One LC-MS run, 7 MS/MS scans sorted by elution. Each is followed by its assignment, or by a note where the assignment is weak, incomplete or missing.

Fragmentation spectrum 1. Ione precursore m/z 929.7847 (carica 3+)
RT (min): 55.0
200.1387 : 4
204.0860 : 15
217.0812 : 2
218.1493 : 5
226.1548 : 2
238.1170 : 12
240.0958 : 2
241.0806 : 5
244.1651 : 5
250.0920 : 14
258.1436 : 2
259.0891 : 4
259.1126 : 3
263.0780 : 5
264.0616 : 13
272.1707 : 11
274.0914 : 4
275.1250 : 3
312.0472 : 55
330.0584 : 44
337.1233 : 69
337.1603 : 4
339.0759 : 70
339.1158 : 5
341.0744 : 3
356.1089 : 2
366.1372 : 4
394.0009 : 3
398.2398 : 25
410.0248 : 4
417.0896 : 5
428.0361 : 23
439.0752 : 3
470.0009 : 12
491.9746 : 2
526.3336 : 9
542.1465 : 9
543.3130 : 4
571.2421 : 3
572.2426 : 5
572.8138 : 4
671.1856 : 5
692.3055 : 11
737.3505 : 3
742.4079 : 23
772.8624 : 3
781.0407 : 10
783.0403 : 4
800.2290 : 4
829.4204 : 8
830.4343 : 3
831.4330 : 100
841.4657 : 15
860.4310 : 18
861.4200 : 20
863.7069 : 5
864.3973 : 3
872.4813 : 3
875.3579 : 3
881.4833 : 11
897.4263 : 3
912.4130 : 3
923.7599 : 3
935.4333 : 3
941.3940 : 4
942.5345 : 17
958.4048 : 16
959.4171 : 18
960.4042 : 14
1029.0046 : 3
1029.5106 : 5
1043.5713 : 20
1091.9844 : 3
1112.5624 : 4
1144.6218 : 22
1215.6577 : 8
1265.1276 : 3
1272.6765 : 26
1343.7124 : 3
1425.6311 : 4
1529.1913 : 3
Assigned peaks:
244.1651,y2 +PK
398.2398,y4 +PG
526.3336,y5 +K
742.4079,y7 +SE
1043.5713,y10 +TTV
1144.6218,y11 +T
572.8138,y11 2+
1215.6577,y12 +A
1272.6765,y13 +G
1343.7124,y14 +A
226.1548,y2-H2O
737.3505,b16-H3PO4 2+
Peptide matches: {"EGS[+79.9663]PLHKQASGPSSAGATTTVSEKPGPK as its M+1 isotope": "65%", "EGSPLHKQAS[+79.9663]GPSSAGATTTVSEKPGPK as its M+1 isotope": "10%", "EGSPLHKQASGPSS[+79.9663]AGATTTVSEKPGPK as its M+1 isotope": "5%", "EGSPLHKQASGPS[+79.9663]SAGATTTVSEKPGPK as its M+1 isotope": "5%", "something unlisted": "15%"}
Localization is not certain.
Precursor neutral mass: 2786.332 Da (M+1 peak)

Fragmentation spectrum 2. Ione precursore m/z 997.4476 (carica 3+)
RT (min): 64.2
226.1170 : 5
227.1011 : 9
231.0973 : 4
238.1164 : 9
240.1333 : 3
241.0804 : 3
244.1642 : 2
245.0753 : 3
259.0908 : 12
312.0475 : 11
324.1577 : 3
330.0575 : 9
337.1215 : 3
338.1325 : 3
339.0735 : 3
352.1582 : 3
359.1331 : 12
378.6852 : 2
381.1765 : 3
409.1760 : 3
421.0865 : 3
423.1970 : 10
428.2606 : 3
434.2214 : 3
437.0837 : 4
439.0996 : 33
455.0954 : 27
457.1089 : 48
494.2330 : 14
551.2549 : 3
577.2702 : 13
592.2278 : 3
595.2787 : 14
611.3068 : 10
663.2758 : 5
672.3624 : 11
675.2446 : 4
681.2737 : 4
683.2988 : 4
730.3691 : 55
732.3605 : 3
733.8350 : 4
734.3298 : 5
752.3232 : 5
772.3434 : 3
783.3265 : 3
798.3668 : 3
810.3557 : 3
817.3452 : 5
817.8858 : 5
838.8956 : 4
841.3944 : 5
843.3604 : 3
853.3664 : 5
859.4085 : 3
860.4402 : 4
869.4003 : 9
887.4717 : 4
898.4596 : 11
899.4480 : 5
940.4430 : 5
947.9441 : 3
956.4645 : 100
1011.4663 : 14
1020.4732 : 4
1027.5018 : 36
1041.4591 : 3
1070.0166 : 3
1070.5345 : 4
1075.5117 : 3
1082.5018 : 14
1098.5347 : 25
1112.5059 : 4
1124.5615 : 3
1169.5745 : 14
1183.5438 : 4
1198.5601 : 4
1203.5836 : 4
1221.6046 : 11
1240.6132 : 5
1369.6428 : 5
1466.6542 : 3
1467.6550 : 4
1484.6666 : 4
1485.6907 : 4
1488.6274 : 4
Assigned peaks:
434.2214,y4
730.3691,y8
859.4085,y9 +E
956.4645,y10 +P
1027.5018,y11 +A
1098.5347,y12 +A
1169.5745,y13 +A
1240.6132,y14 +A
1369.6428,y15 +E
1484.6666,y16 +D
1070.0166,y23 2+
259.0908,b2 +EE
841.3944,y9-H2O
1466.6542,y16-H2O
1467.6550,y16-NH3
733.8350,y16-H2O 2+
734.3298,y16-NH3 2+
798.3668,y17-NH3 2+
241.0804,b2-H2O
338.1325,b3-H2O
681.2737,b8-H3PO4
752.3232,b9-H3PO4
853.3664,b10-H3PO4
231.0973,a2
226.1170,int. PGA
227.1011,int. EP
240.1333,int. PAA
245.0753,int. DE
381.1765,int. PEPG
Peptide matches: {"EEPAS[+79.9663]GGAATPAAADKDEAAAAPEPGAATADK as its M+2 isotope": "55%", "EEPASGGAAT[+79.9663]PAAADKDEAAAAPEPGAATADK as its M+2 isotope": "30%"}
Localization is not certain.
Precursor neutral mass: 2989.321 Da (M+2 peak)

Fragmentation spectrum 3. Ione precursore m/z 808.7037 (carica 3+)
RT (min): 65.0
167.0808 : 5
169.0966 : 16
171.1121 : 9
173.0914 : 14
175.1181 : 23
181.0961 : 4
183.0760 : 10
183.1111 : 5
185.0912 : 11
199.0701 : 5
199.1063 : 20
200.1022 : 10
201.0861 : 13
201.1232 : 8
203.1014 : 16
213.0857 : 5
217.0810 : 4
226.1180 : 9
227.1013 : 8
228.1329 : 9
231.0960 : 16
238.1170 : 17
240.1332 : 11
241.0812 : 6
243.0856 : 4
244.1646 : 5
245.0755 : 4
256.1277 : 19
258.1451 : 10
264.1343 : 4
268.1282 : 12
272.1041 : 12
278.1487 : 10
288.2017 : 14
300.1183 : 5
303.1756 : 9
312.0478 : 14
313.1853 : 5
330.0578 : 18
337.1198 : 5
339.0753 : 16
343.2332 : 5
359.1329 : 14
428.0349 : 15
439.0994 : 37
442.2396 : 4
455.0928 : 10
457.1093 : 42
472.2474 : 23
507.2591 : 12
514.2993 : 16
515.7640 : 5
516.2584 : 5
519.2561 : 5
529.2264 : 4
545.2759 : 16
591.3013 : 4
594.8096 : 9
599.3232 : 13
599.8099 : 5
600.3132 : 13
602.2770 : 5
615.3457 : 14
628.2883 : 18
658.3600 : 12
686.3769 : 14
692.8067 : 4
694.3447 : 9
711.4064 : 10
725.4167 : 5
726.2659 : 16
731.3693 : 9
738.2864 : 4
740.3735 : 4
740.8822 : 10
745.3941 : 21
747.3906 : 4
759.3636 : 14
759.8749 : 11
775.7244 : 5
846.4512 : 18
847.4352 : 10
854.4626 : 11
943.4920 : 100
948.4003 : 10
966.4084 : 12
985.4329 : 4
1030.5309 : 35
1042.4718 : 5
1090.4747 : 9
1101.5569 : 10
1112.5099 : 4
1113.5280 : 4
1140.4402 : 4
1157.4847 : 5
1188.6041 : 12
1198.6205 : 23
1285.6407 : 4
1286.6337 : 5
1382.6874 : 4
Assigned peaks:
175.1181,y1 +R
303.1756,y3 +GA
545.2759,y5 +NQ
658.3600,y6 +L
745.3941,y7 +S
846.4512,y8 +T
943.4920,y9 +P
472.2474,y9 2+
1030.5309,y10 +S
515.7640,y10 2+
1101.5569,y11 +A
1198.6205,y12 +P
599.8099,y12 2+
1285.6407,y13 +S
1382.6874,y14 +P
740.3735,y15 2+ +P
240.1332,b3 +AAP
602.2770,b7
507.2591,y10-NH3 2+
591.3013,y12-NH3 2+
731.3693,y15-H2O 2+
238.1170,int. SPA-H2O
256.1277,int. SPA
600.3132,y12 2+ iso1
1286.6337,y13 iso1
Peptide matches: {"AAPTSSSSSS[+79.9663]PPSPASPTSLNQGAR as its M+2 isotope": "55%", "AAPTSSSSS[+79.9663]SPPSPASPTSLNQGAR as its M+2 isotope": "15%", "AAPTSSSS[+79.9663]SSPPSPASPTSLNQGAR as its M+2 isotope": "10%", "AAPTSSSSSSPPS[+79.9663]PASPTSLNQGAR as its M+2 isotope": "5%", "something unlisted": "15%"}
Localization is not certain.
Precursor neutral mass: 2423.089 Da (M+2 peak)

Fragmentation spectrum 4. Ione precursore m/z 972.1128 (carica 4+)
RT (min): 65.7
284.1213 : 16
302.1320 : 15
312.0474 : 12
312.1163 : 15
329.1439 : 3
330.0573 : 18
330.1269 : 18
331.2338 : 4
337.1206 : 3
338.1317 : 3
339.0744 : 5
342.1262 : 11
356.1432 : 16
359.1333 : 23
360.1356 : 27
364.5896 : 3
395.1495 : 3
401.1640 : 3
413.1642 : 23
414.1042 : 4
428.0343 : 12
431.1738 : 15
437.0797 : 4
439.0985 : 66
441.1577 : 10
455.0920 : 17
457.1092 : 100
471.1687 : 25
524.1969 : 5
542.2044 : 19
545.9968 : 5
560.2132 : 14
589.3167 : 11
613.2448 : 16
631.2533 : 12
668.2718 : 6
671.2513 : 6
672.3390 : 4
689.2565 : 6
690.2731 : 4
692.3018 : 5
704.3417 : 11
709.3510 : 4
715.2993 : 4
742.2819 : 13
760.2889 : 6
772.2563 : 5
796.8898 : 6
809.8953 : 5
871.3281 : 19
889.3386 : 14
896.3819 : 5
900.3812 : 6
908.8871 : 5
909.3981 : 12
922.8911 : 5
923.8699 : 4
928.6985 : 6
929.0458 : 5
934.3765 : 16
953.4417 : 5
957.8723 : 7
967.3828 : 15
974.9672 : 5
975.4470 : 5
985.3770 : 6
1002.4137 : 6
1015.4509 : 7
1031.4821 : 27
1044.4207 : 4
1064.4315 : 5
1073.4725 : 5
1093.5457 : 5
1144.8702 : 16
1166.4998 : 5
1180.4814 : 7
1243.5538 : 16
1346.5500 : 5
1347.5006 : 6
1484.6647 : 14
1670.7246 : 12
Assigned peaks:
331.2338,y3 +IAK
589.3167,y5 +EE
704.3417,y6 +D
1031.4821,y9 +PTE
668.2718,y11 2+ +HS[+79.9663]
302.1320,b3 +AET
431.1738,b4 +E
560.2132,b5 +E
631.2533,b6 +A
760.2889,b7 +E
889.3386,b8 +E
1180.4814,y10-H2O
957.8723,y17-H3PO4 2+
1064.4315,y19-H3PO4 2+
284.1213,b3-H2O
413.1642,b4-H2O
542.2044,b5-H2O
613.2448,b6-H2O
742.2819,b7-H2O
871.3281,b8-H2O
312.1163,int. EEA-H2O
329.1439,int. DNV
330.1269,int. EEA
338.1317,int. EEP-H2O
342.1262,int. ETE-H2O
356.1432,int. EEP
360.1356,int. ETE
471.1687,int. PEED
Peptide matches: {"AETEEAEEPEEDGEDNVS[+79.9663]GS[+79.9663]ASKHS[+79.9663]PTEDEEIAK": "40%", "AETEEAEEPEEDGEDNVS[+79.9663]GSAS[+79.9663]KHS[+79.9663]PTEDEEIAK": "30%", "AETEEAEEPEEDGEDNVSGS[+79.9663]AS[+79.9663]KHS[+79.9663]PTEDEEIAK": "15%", "something unlisted": "15%"}
Localization is not certain.
Precursor neutral mass: 3884.422 Da

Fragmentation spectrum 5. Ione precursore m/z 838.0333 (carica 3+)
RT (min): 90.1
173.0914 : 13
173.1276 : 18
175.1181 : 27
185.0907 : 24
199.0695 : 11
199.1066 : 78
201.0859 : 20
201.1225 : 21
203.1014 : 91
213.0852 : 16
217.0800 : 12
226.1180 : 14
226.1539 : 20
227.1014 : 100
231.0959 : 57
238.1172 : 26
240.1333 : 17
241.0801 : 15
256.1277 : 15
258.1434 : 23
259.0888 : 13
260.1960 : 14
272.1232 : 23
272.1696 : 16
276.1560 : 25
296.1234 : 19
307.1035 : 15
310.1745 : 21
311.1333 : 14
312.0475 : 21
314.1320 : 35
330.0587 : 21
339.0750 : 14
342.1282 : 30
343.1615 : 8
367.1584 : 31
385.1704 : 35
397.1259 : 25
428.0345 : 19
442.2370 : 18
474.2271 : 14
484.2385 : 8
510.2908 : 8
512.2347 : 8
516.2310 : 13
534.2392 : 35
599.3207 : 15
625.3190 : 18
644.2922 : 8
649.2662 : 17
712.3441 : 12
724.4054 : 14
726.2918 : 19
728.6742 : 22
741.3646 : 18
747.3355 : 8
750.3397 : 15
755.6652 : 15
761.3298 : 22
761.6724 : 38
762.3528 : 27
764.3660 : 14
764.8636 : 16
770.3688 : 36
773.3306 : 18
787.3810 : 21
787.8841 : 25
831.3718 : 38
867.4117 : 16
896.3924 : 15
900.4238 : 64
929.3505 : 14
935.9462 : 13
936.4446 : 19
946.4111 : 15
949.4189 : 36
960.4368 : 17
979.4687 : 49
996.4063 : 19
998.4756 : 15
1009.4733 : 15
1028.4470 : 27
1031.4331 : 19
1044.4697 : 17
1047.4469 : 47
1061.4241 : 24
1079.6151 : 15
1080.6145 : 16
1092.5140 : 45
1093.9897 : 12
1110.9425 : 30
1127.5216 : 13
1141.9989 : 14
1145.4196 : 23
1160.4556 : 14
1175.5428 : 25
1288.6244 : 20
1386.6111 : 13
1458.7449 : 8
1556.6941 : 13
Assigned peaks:
276.1560,y2 +EK
203.1014,y3 2+ +E
534.2392,y4 +E
649.2662,y5 +D
762.3528,y6 +L
929.3505,y7 +S[+79.9663]
1145.4196,y9 +SE
1386.6111,y11 +LK
750.3397,y12 2+ +I
1556.6941,y13 +G
949.4189,y16 2+ +PEN[+0.9840]
1028.4470,y18 2+ +SA
761.3298,y20 3+ +PE
231.0959,b2 +TE
258.1434,y2-H2O
516.2310,y4-H2O
831.3718,y7-H3PO4
1047.4469,y9-H3PO4
1175.5428,y10-H3PO4
1288.6244,y11-H3PO4
1458.7449,y13-H3PO4
787.3810,y14-H3PO4 2+
900.4238,y16-H3PO4 2+
935.9462,y17-H3PO4 2+
979.4687,y18-H3PO4 2+
1092.5140,y20-H3PO4 2+
213.0852,b2-H2O
238.1172,int. SAP-H2O
256.1277,int. SAP
296.1234,int. PES-H2O
314.1320,int. PES
342.1282,int. PEN[+0.9840]
385.1704,int. PESA
512.2347,int. PEN[+0.9840]GI
625.3190,int. PEN[+0.9840]GIL
787.8841,y14-H3PO4 2+ iso1
936.4446,y17-H3PO4 2+ iso1
Peptide matches: {"TEPESAPEN[+0.9840]GILKSES[+79.9663]LDEEEK": "90%"}
Precursor neutral mass: 2511.078 Da

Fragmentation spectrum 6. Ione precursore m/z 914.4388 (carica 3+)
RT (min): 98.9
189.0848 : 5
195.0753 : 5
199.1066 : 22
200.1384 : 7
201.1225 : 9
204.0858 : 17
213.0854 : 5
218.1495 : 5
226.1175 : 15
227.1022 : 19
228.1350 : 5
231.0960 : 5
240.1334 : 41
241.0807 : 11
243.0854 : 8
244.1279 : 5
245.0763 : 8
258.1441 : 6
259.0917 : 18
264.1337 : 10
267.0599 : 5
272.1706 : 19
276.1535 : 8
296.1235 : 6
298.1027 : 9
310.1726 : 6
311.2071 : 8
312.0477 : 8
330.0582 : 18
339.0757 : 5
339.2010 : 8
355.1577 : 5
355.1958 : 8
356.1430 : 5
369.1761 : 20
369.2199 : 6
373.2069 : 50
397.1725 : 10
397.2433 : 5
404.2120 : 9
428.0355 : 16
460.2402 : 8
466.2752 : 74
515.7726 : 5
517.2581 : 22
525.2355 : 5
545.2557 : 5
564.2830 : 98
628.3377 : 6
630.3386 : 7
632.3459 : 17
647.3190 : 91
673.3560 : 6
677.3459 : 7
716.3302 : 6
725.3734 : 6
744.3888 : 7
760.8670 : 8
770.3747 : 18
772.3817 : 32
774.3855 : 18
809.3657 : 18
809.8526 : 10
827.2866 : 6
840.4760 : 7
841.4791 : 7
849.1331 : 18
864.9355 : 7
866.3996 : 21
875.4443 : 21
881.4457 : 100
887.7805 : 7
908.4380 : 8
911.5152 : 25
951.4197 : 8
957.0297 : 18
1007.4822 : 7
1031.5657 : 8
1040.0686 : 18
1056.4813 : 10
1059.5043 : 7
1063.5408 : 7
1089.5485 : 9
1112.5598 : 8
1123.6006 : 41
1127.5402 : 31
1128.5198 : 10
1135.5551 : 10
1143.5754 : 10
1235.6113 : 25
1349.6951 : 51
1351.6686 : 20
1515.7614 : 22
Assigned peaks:
276.1535,y2 +EK
373.2069,y3 +P
460.2402,y4 +S
517.2581,y5 +G
630.3386,y6 +L
840.4760,y8 +PL
911.5152,y9 +A
1123.6006,y11 +PD
1349.6951,y13 +PE
628.3377,b5
1127.5402,b9
564.2830,b9 2+
809.3657,b13 2+
258.1441,y2-H2O
355.1958,y3-H2O
1235.6113,y12-NH3
1515.7614,y15-H3PO4
647.3190,b11-H3PO4 2+
866.3996,b15-H3PO4 2+
1063.5408,b19-H3PO4 2+
1135.5551,b21-H3PO4 2+
881.4457,p-H3PO4 3+
908.4380,p-NH3 3+
199.1066,int. TP
213.0854,int. DP
227.1022,int. PE
841.4791,y8 iso1
Peptide matches: {"RLEQTPMRDPS[+79.9663]PEPDAPLLGSPEK as its M+1 isotope": "90%"}
Precursor neutral mass: 2740.295 Da (M+1 peak)

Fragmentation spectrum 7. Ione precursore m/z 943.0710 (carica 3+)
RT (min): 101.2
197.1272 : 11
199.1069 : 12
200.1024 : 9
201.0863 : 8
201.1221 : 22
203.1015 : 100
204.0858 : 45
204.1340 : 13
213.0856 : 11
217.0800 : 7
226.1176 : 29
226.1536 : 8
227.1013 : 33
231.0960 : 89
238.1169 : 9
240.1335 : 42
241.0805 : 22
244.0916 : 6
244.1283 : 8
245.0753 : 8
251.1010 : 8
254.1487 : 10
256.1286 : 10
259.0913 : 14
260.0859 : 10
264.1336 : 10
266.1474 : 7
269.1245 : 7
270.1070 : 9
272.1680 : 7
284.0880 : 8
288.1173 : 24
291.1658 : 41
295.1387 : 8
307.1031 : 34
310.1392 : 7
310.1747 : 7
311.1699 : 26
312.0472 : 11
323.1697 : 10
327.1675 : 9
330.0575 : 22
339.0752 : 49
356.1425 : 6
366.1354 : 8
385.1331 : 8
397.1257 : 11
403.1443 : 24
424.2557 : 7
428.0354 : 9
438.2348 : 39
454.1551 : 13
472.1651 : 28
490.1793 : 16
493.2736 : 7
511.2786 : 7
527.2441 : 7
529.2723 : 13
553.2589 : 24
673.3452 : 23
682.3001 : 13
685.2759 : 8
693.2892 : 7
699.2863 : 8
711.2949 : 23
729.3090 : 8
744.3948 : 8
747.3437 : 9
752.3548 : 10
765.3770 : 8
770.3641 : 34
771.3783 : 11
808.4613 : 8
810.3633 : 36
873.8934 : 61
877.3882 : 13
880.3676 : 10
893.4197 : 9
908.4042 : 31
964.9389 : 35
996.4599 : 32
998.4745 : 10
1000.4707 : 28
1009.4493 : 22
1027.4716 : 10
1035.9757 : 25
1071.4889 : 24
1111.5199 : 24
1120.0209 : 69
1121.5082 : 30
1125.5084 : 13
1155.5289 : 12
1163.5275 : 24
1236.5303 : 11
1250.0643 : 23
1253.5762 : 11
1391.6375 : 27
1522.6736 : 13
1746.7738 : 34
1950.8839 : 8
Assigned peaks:
204.1340,y2 +GK
291.1658,y3 +S
438.2348,y4 +F
553.2589,y5 +D
682.3001,y6 +Q[+0.9840]
810.3633,y7 +Q
231.0960,b2 +TE
288.1173,b3 +G
403.1443,b4 +D
490.1793,b5 +S
729.3090,b8 +PAA
1000.4707,b11 +ALS
747.3437,b15 2+
908.4042,y16-H3PO4 2+
964.9389,y17-H3PO4 2+
1035.9757,y19-H3PO4 2+
1071.4889,y20-H3PO4 2+
1120.0209,y21-H3PO4 2+
1163.5275,y22-H3PO4 2+
213.0856,b2-H2O
270.1070,b3-H2O
385.1331,b4-H2O
472.1651,b5-H2O
711.2949,b8-H2O
203.1015,a2
238.1169,int. SPA-H2O
240.1335,int. PAA
256.1286,int. SPA
260.0859,int. GDS
311.1699,int. PAAA
327.1675,int. SPAA
424.2557,int. PAAAL
Peptide matches: {"TEGDSPAAALSPQMHQES[+79.9663]VQQ[+0.9840]DFSGK as its M+1 isotope": "85%", "something unlisted": "15%"}
Precursor neutral mass: 2826.191 Da (M+1 peak)

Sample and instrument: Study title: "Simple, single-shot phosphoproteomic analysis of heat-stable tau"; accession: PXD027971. Species listed for the study: Macaca mulatta and Rattus norvegicus. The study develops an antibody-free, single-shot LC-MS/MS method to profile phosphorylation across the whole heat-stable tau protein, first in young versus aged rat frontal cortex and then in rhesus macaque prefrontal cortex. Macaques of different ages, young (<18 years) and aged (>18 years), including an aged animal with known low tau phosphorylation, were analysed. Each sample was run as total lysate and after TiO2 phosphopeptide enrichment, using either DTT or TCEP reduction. For digestion, trypsin was used. The mass spectrometer was Q Exactive.